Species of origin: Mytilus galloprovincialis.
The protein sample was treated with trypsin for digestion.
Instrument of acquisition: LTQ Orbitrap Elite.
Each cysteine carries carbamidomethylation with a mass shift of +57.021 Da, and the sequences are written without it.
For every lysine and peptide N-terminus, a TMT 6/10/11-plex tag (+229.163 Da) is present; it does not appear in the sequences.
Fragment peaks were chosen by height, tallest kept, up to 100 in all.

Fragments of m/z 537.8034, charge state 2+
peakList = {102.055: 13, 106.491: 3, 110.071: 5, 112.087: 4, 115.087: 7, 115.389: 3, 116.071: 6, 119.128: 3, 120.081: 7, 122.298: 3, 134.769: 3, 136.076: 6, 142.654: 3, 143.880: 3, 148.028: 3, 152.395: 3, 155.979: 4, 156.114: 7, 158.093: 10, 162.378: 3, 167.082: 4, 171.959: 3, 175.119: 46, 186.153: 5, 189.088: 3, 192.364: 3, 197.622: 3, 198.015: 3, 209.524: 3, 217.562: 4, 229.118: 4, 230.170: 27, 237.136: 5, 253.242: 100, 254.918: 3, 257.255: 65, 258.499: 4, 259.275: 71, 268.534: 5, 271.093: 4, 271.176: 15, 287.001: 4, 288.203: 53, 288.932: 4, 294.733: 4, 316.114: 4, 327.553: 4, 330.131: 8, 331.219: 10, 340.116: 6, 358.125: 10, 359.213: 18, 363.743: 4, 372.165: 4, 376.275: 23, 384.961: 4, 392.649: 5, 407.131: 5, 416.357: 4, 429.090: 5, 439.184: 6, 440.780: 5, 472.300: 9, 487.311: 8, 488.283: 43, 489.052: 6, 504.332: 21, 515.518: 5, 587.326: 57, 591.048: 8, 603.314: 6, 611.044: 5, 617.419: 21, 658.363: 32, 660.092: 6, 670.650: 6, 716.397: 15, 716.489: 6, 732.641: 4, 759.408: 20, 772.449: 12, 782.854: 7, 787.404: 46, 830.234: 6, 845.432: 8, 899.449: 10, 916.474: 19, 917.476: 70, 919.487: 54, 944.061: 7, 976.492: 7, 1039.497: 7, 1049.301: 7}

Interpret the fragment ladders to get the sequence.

The precursor has m/z 537.8034 and charge 2+, which gives a neutral mass of 1073.592 Da.

From the C-terminus, the y series, with water plus one proton (19.018) as its origin:
y1 175.119: +156.101 = R
y2 288.203: +113.084 = L/I
y4 488.283: +200.080 = maybe A + E; order not shown
y5 603.314: +115.031 = D
y6 716.397: +113.083 = L/I
Step from the final y ion to the whole peptide (MH+): 358.20 = E with the terminal +229.16

Reading the b ions from the N-terminus, with a proton (1.007) as the start:
b1 359.213: +358.206 = E with the terminal +229.16
b2 472.300: +113.087 = L/I
b3 587.326: +115.026 = D
b4 658.363: +71.037 = A
b5 787.404: +129.041 = E
Remaining mass between the last b ion and MH+ - H2O: 269.18 = maybe L/I + R; order not shown

Assigned peptide EIDAELR, theoretical mass 1073.592 Da. The masses do not tell L from I, so that choice is not read from the ladders.

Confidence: almost certain, 98%
Labelled peaks: 587.326 = b3, 288.203 = y2, 787.404 = b5, 175.119 = y1, 488.283 = y4, 658.363 = b4, 230.170 = intact tag, 759.408 = a5, 359.213 = b1, 271.176 = y2-NH3, 716.397 = y6, 102.055 = imm(E), 158.093 = y1-NH3, 331.219 = a1, 472.300 = b2, 603.314 = y5, 316.114 = internal DAE, 112.087 = imm(R-NH3)